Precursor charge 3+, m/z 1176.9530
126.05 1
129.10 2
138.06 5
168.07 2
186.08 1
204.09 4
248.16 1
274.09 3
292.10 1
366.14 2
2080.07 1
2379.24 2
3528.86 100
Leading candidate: LSISETYDLKSVLGDVGITEVFSDRADLSGITK (60%)
Neutral mass: 3527.837 Da
Assignments: 248.16 -> y2, 2080.07 -> y20, 2379.24 -> y23, 129.10 -> y1-H2O

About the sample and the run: Experimental condition: strain: Vero; material: cell culture supernatant; extract: SP3 bead-based trypsin digest. The proteins were cleaved with trypsin. MS used: Q Exactive.